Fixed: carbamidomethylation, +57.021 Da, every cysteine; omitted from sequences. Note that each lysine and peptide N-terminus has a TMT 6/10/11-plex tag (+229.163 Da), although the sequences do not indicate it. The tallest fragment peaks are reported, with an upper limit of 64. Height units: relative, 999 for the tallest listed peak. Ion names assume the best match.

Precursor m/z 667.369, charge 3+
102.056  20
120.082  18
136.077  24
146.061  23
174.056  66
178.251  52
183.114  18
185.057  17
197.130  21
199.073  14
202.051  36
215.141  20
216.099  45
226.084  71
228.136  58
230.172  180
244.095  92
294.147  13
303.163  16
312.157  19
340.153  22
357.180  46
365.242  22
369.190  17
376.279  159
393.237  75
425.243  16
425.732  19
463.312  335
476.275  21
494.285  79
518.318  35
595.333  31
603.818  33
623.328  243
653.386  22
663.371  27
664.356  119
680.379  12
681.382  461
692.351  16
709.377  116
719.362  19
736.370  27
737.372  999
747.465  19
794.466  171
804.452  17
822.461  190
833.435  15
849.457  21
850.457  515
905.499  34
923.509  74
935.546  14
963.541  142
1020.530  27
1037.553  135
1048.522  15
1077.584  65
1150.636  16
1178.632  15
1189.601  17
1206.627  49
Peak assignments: 376.279 [y1], 463.312 [y2], 681.382 [y3], 794.466 [y4], 923.509 [y5], 1037.553 [y6], 1150.636 [y7], 393.237 [b1], 494.285 [b2], 623.328 [b3], 737.372 [b4], 850.457 [b5], 963.541 [b6], 1077.584 [b7], 1206.627 [b8], 663.371 [y3-H2O], 664.356 [y3-NH3], 905.499 [y5-H2O], 1020.530 [y6-NH3], 680.379 [y9-H2O++], 476.275 [b2-H2O], 719.362 [b4-H2O], 833.435 [b5-NH3], 1189.601 [b8-NH3], 365.242 [a1], 595.333 [a3], 709.377 [a4], 822.461 [a5], 935.546 [a6], 1178.632 [a8], 216.099 [int(EN-CO)], 226.084 [int(EN-H2O)], 228.136 [int(NI)], 244.095 [int(EN)], 357.180 [int(ENI)], 102.056 [imm E], 136.077 [imm Y], 230.172 [whole tag]
Match: YTENILNEIW(diox)SK, probability 90%
Molecular formula: C85[13C]8H144N18[15N]2O28
Monoisotopic mass: 1999.0668 Da
Cleavages seen: 11 of 11
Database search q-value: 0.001
From protein: 2-dehydropantoate 2-reductase (Dhaf_0294, B8G0U3)
Neutral mass: 1999.085 Da

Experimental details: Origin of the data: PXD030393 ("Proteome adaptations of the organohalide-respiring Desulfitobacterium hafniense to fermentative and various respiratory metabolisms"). In terms of species, the sample is from Desulfitobacterium hafniense DCB-2. Conditions of this sample: strain: DCB-2; material: cells; extract: OFF-Gel peptide fraction; fraction: 02. Proteins were digested with trypsin. Mass spectrometer Orbitrap Fusion Lumos, fragmentation HCD.